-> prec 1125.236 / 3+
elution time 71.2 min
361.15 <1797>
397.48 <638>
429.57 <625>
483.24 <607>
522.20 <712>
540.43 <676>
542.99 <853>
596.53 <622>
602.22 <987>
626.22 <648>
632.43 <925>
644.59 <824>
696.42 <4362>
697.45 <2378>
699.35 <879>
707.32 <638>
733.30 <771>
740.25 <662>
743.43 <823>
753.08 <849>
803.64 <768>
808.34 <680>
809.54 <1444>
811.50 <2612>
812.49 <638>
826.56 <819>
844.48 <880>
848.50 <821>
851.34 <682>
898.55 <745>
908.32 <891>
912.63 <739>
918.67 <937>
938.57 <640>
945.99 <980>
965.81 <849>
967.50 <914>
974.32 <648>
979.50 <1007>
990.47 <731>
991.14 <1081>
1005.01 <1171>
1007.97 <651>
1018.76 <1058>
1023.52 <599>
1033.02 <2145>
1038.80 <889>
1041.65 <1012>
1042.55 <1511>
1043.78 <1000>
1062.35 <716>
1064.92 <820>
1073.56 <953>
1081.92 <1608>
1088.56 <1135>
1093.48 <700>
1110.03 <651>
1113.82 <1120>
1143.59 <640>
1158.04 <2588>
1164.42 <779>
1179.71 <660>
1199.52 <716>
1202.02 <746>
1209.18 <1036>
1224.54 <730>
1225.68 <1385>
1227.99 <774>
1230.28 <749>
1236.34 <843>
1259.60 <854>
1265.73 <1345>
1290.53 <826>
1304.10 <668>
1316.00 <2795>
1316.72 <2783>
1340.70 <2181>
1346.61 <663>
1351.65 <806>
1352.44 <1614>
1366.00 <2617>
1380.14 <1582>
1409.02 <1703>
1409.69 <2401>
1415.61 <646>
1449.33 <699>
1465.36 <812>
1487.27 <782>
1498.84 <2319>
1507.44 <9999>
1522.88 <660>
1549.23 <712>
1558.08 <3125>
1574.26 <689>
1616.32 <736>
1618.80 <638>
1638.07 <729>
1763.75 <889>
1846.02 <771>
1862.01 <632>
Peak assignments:
696.42	y_6
811.50	y_7 +D
1225.68	y_11
740.25	y_20+++
1158.04	y_21++ +P
1265.73	y_23++ +NT
1351.65	y_25++ +AT
1409.69	y_26++ +D
1507.44	y_28++ +PV
1558.08	y_29++ +T
1081.92	y_30+++ +Q
361.15	b_3 +MQT
743.43	b_7
844.48	b_8 +T
540.43	b_5-NH3
826.56	b_8-H2O
1041.65	b_10-H2O
1042.55	b_10-NH3
697.45	y_6 isotope
812.49	y_7 isotope
Putative peptide: MQTPVDATNTPAWATLAHLQ(deam)STLIDGPHVMR, 70%; alternatively MQTPVDATN(deam)TPAWATLAHLQSTLIDGPHVMR, 5%
Precursor neutral mass: 3372.686 Da

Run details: The material is from Cutibacterium granulosum DSM 20700. The proteins underwent trypsin digestion. Instrument used: Orbitrap Fusion Lumos. Fragmentation used: CID. Fragment tolerance: 0.5 m/z.